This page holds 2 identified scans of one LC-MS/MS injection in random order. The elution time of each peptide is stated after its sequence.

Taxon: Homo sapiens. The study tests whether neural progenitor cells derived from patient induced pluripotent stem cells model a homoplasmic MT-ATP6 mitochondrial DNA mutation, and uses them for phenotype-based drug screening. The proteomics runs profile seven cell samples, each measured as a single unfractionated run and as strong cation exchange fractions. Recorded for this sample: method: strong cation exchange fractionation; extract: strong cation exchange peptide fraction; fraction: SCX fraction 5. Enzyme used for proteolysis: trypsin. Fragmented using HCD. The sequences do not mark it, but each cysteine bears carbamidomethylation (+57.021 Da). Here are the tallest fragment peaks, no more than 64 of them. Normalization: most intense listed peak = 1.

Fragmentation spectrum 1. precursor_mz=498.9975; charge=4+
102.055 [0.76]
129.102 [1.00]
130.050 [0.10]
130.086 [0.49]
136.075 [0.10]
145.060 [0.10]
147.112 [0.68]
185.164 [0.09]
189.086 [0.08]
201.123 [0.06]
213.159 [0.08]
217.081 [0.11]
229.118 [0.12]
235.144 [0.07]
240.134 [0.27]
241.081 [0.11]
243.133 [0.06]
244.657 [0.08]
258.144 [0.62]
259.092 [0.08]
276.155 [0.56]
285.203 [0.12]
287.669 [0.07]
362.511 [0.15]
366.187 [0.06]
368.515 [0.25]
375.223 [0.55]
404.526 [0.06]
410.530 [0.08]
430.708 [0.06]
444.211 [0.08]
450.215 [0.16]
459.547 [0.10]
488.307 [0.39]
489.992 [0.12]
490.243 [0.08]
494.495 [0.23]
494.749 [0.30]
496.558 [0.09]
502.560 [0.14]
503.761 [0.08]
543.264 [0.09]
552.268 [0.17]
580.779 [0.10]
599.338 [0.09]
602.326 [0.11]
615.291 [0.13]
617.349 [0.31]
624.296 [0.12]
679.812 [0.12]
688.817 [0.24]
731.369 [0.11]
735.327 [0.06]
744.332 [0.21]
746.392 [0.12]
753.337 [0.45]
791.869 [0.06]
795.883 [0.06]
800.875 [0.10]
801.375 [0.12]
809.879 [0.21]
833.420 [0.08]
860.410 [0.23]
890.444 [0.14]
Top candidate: RKTSEEEKN[Deamidated]GSEELVEK - 99%
Fragment assignments:
102.055 [0.76] = imm E
129.102 [1.00] = y1-H2O
130.050 [0.10] = none
130.086 [0.49] = y1-NH3
136.075 [0.10] = none
145.060 [0.10] = internal GS
147.112 [0.68] = y1
185.164 [0.09] = internal LV-CO
189.086 [0.08] = internal TS
201.123 [0.06] = internal VE-CO
213.159 [0.08] = internal LV
217.081 [0.11] = internal SE
229.118 [0.12] = internal VE
235.144 [0.07] = none
240.134 [0.27] = none
241.081 [0.11] = internal EE-H2O
243.133 [0.06] = internal EL
244.657 [0.08] = y4^2+
258.144 [0.62] = y2-H2O
259.092 [0.08] = internal EE
276.155 [0.56] = y2
285.203 [0.12] = b2
287.669 [0.07] = none
362.511 [0.15] = none
366.187 [0.06] = b6^2+
368.515 [0.25] = b9^3+
375.223 [0.55] = y3
404.526 [0.06] = none
410.530 [0.08] = none
430.708 [0.06] = b7^2+
444.211 [0.08] = none
450.215 [0.16] = none
459.547 [0.10] = b12^3+
488.307 [0.39] = y4
489.992 [0.12] = none
490.243 [0.08] = none
494.495 [0.23] = p-H2O^4+
494.749 [0.30] = p-H2O^4+ iso1
496.558 [0.09] = none
502.560 [0.14] = b13^3+
503.761 [0.08] = none
543.264 [0.09] = b9-H2O^2+
552.268 [0.17] = b9^2+
580.779 [0.10] = b10^2+
599.338 [0.09] = y5-H2O
602.326 [0.11] = b5
615.291 [0.13] = b11-H2O^2+
617.349 [0.31] = y5
624.296 [0.12] = b11^2+
679.812 [0.12] = b12-H2O^2+
688.817 [0.24] = b12^2+
731.369 [0.11] = b6
735.327 [0.06] = none
744.332 [0.21] = b13-H2O^2+
746.392 [0.12] = y6
753.337 [0.45] = b13^2+
791.869 [0.06] = none
795.883 [0.06] = none
800.875 [0.10] = b14-H2O^2+
801.375 [0.12] = b14-H2O^2+ iso1
809.879 [0.21] = b14^2+
833.420 [0.08] = y7
860.410 [0.23] = b7
890.444 [0.14] = y8
tR = 20.1 min

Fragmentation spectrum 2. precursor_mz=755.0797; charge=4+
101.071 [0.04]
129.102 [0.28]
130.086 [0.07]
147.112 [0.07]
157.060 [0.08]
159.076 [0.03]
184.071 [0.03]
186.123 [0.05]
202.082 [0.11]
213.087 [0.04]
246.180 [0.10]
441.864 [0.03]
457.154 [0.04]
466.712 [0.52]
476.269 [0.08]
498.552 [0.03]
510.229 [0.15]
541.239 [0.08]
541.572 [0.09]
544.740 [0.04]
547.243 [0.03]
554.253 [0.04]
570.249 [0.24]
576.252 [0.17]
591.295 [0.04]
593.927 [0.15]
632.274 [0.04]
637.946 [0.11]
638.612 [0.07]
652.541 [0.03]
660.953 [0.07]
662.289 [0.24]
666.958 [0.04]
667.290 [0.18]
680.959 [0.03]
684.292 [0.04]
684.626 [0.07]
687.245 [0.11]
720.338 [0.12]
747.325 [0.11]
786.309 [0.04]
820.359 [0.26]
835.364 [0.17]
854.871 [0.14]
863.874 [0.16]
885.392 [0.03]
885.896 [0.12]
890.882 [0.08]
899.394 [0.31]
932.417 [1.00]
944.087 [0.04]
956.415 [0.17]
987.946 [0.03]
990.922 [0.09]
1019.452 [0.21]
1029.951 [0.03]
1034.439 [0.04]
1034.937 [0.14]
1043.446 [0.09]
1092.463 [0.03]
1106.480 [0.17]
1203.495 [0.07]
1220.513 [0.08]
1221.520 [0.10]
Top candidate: GQRNDRDQHTDSTQSANSSPDEDTEVK - 99%
Fragment assignments:
101.071 [0.04] = imm Q
129.102 [0.28] = y1-H2O
130.086 [0.07] = y1-NH3
147.112 [0.07] = y1
157.060 [0.08] = none
159.076 [0.03] = internal SA
184.071 [0.03] = internal NS-H2O
186.123 [0.05] = none
202.082 [0.11] = internal NS
213.087 [0.04] = internal PD
246.180 [0.10] = y2
441.864 [0.03] = b11^3+
457.154 [0.04] = internal PDED
466.712 [0.52] = y8^2+
476.269 [0.08] = y4
498.552 [0.03] = none
510.229 [0.15] = y9^2+
541.239 [0.08] = none
541.572 [0.09] = none
544.740 [0.04] = y10-H2O^2+
547.243 [0.03] = b14^3+
554.253 [0.04] = b9^2+
570.249 [0.24] = none
576.252 [0.17] = b15^3+
591.295 [0.04] = y5
593.927 [0.15] = none
632.274 [0.04] = none
637.946 [0.11] = b17^3+
638.612 [0.07] = none
652.541 [0.03] = none
660.953 [0.07] = none
662.289 [0.24] = b11^2+
666.958 [0.04] = b18^3+
667.290 [0.18] = none
680.959 [0.03] = none
684.292 [0.04] = none
684.626 [0.07] = none
687.245 [0.11] = internal PDEDTE
720.338 [0.12] = y6
747.325 [0.11] = b13-H2O^2+
786.309 [0.04] = none
820.359 [0.26] = b14^2+
835.364 [0.17] = y7
854.871 [0.14] = b15-H2O^2+
863.874 [0.16] = b15^2+
885.392 [0.03] = none
885.896 [0.12] = none
890.882 [0.08] = b16-NH3^2+
899.394 [0.31] = b16^2+
932.417 [1.00] = y8
944.087 [0.04] = none
956.415 [0.17] = b17^2+
987.946 [0.03] = none
990.922 [0.09] = b18-H2O^2+
1019.452 [0.21] = y9
1029.951 [0.03] = none
1034.439 [0.04] = b19-H2O^2+
1034.937 [0.14] = b19-NH3^2+
1043.446 [0.09] = b19^2+
1092.463 [0.03] = none
1106.480 [0.17] = y10
1203.495 [0.07] = y11-NH3
1220.513 [0.08] = y11
1221.520 [0.10] = y11 iso1
tR = 19.6 min